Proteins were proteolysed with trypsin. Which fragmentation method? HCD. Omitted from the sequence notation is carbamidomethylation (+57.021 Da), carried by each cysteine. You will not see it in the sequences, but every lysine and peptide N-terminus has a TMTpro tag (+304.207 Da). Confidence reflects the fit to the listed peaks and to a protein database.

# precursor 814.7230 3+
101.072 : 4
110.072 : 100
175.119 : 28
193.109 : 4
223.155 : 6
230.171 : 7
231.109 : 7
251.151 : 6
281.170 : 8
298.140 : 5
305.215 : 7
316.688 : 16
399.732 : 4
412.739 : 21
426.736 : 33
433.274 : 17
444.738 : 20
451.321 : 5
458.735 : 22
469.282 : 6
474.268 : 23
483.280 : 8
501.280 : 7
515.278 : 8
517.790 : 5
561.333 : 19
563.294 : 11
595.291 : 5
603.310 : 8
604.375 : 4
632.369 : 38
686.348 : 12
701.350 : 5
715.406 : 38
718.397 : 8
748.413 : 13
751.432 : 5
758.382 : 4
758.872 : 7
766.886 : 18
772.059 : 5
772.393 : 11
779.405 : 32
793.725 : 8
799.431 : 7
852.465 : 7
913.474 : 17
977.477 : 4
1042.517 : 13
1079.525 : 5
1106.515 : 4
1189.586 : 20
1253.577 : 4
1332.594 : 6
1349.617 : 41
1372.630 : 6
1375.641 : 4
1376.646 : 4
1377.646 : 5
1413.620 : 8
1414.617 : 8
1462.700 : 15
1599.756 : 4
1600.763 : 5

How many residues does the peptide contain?
The peptide is 17 residues long.

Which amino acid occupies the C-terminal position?
Arginine [R].

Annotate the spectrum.
175.119 y1 +R, 474.268 y4 +GIE, 603.310 y5 +E, 977.477 y8 +NLM(ox), 1106.515 y9 +E, 1253.577 y10 +F, 1413.620 y11 +C, 433.274 b1 +Q, 561.333 b2 +Q, 632.369 b3 +A, 779.405 b4 +M(ox), 458.735 b5^2 +H, 515.278 b6^2 +L, 1189.586 b7 +C, 595.291 b7^2, 686.348 y6-CH4SO, 799.431 y7-CH4SO, 913.474 y8-CH4SO, 1042.517 y9-CH4SO, 1349.617 y11-CH4SO, 1462.700 y12-CH4SO, 1599.756 y13-CH4SO, 715.406 b4-CH4SO, 852.465 b5-CH4SO, 604.375 a3, 223.155 int HL-CO, 251.151 int HL, 101.072 imm(Q), 110.072 imm(H), 305.215 whole tag, 1414.617 y11 isotope, 1600.763 y13-CH4SO isotope

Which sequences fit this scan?
#1 QQAM(ox)HLCFENLM(ox)EGIER (99%)